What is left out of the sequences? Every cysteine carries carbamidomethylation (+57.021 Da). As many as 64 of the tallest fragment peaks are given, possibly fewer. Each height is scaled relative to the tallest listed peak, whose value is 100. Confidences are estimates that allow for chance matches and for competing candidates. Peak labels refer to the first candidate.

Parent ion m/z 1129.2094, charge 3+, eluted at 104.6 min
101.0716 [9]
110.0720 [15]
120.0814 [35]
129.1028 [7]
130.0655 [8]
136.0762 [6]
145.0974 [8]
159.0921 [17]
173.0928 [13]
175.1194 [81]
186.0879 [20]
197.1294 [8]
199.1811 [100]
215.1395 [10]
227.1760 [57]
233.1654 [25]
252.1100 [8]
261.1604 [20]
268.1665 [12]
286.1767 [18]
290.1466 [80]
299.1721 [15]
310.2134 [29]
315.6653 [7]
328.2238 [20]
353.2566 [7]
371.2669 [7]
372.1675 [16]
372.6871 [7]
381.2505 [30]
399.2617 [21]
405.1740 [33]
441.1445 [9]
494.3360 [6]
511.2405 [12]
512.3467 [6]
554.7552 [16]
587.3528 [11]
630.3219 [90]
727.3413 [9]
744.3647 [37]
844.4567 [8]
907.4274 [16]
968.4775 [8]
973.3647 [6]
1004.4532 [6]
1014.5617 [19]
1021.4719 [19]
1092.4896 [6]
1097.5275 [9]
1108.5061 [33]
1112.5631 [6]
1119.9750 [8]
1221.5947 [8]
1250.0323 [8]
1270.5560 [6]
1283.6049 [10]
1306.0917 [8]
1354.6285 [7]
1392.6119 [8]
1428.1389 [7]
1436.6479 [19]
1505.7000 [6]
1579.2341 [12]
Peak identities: y1 +R at 175.1194; y2 +D at 290.1466; y3 +D at 405.1740; y5 +PK at 630.3219; y5++ at 315.6653; y6 +N at 744.3647; y6++ at 372.6871; y7 +Y at 907.4274; y8 +N at 1021.4719; y8++ at 511.2405; y9 +S at 1108.5061; y9++ at 554.7552; y10 +L at 1221.5947; b2 +LT at 215.1395; b3 +A at 286.1767; b4 +L at 399.2617; y6-NH3 at 727.3413; y8-NH3 at 1004.4532; y21-H2O++ at 1283.6049; y23-H2O++ at 1428.1389; b2-H2O at 197.1294; b3-H2O at 268.1665; b4-H2O at 381.2505; a4 at 371.2669; internal TA-CO at 145.0974; internal TA at 173.0928; internal GQ at 186.0879; internal IL-CO at 199.1811; internal IL at 227.1760; internal IF-CO at 233.1654; internal IF at 261.1604; internal ALN at 299.1721; internal WGQ at 372.1675; immonium Q at 101.0716; immonium F at 120.0814; immonium Y at 136.0762; immonium W at 159.0921
Top hit: LTALNECTEWGQIFILDCLSNYNPKDDR, 0.90
Chemical formula: C147H225N39O49S2; Mass error: +9.1 ppm; Share of listed intensity explained: 77%; Bonds covered: 12 of 27; From protein: AP-2 complex subunit beta (AP2B1, P63010); Residues: 208-235; Taxon: Homo sapiens; Neutral mass: 3384.606 Da; Order not shown by the fragments: L1-T2, N5-C18, P24-K25

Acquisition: The sample material stems from Homo sapiens. Recorded for this sample: material: kidney tissue; method: LC-MS/MS, Q Exactive HF. Fragmentation type: HCD.